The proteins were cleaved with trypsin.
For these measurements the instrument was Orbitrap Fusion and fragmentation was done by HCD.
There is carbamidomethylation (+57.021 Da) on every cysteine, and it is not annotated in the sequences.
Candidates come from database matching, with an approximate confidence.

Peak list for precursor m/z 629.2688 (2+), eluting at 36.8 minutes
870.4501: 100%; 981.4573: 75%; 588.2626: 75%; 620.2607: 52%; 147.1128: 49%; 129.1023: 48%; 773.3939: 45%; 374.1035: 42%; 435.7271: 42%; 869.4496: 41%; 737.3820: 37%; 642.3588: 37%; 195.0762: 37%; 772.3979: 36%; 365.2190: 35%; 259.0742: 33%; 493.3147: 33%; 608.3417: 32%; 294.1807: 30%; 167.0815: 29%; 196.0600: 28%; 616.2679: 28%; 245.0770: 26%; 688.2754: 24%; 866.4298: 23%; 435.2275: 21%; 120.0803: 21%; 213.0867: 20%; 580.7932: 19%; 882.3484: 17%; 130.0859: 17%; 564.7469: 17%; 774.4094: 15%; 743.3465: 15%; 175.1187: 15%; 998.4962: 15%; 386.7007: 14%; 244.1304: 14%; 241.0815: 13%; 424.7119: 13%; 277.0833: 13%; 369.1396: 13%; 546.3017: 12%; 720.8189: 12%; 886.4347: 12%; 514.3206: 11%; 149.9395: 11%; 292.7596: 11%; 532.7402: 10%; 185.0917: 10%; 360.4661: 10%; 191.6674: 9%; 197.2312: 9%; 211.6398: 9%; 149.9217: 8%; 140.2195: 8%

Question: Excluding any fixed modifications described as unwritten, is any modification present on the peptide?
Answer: Modified: yes (oxidation on M2).

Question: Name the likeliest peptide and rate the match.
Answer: EM(ox)DEEDKAFK 0.99

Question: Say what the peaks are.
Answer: y1+ (147.1128), y2+ (294.1807), y3+ (365.2190), y4+ (493.3147), y5+ (608.3417), y6+ (737.3820), y7+ (866.4298), y8+ (981.4573), y9++ (564.7469), b2+ (277.0833), y1-H2O+ (129.1023), y1-NH3+ (130.0859), y7-H2O++ (424.7119), b2-CH4SO+ (213.0867), b2-H2O+ (259.0742), b3-H2O+ (374.1035), precursor-H2O++ (620.2607), imm. F (120.0803)